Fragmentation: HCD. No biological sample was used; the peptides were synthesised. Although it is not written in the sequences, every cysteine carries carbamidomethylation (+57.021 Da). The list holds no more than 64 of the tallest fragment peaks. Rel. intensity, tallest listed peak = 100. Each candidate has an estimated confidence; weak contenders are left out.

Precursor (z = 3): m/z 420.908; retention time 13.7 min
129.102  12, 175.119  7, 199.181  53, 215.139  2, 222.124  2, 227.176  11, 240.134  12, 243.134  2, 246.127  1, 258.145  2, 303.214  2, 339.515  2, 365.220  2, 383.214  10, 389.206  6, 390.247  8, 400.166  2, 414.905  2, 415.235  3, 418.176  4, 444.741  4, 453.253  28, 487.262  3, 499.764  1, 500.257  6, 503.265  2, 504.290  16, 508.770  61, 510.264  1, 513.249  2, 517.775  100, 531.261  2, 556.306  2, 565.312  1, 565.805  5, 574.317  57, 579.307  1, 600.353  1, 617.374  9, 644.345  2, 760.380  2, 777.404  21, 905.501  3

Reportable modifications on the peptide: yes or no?
No, none to report.

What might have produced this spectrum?
LIEKCINSKR
Match confidence: high

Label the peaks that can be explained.
| m/z | ion |
|---|---|
| 517.775 | y8^2 |
| 508.770 | y8-H2O^2 |
| 574.317 | y9^2 |
| 199.181 | a2 |
| 453.253 | y7^2 |
| 777.404 | y6 |
| 504.290 | y4 |
| 240.134 | int(EK-H2O) |
| 227.176 | b2 |
| 383.214 | y9^3 |
| 617.374 | y5 |
| 390.247 | y3 |
| 175.119 | y1 |
| 389.206 | y6^2 |
| 565.805 | y9-NH3^2 |
| 444.741 | y7-NH3^2 |
| 418.176 | int(EKC) |
| 905.501 | y7 |
| 415.235 | prec-NH3^3 |
| 487.262 | y4-NH3 |
| 243.134 | int(IE) |
| 215.139 | int(IE-CO) |
| 644.345 | b5 |
| 760.380 | y6-NH3 |
| 400.166 | int(EKC-H2O) |
| 531.261 | int(IEKC) |
| 414.905 | prec-H2O^3 |
| 303.214 | y2 |
| 258.145 | int(EK) |
| 565.312 | y9-H2O^2 |